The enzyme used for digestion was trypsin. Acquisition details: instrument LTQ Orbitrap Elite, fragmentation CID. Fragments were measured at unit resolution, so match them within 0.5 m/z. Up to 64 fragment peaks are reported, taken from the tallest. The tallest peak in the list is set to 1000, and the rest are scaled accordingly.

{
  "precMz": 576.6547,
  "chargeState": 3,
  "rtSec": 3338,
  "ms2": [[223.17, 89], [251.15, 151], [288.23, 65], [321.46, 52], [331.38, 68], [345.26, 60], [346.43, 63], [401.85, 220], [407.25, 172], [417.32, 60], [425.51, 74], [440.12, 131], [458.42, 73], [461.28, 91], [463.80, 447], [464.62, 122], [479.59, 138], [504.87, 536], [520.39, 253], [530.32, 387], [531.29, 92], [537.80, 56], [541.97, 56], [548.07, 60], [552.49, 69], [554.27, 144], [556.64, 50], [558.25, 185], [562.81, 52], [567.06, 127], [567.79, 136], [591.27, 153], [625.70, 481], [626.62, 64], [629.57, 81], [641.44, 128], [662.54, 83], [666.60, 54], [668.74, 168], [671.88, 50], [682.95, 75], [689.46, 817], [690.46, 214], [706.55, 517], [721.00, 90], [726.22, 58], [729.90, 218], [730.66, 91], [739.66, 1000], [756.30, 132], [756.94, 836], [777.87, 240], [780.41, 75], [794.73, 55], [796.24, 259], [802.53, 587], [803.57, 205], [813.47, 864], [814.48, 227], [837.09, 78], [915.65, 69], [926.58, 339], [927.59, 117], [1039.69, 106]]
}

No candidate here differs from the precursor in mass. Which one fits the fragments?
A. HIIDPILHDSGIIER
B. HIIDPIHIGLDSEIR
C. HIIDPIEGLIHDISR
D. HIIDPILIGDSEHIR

HIIDPILIGDSEHIR (D).

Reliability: high, 99%
Fragment matches: y2+ at 288.23, y4+ at 554.27, y5+ at 641.44, y5++ at 321.46, y6+ at 756.30, y7+ at 813.47, y7++ at 407.25, y8+ at 926.58, y8++ at 463.80, y9+ at 1039.69, y9++ at 520.39, y11++ at 625.70, y12++ at 682.95, y13++ at 739.66, y14++ at 796.24, b2+ at 251.15, b6+ at 689.46, b6++ at 345.26, b7+ at 802.53, b7++ at 401.85, b8+ at 915.65, b8++ at 458.42, b13++ at 721.00, b14++ at 777.87, b4-H2O+ at 461.28, a2+ at 223.17, b6+ iso1 at 690.46, b7+ iso1 at 803.57, y7+ iso1 at 814.48, y8+ iso1 at 927.59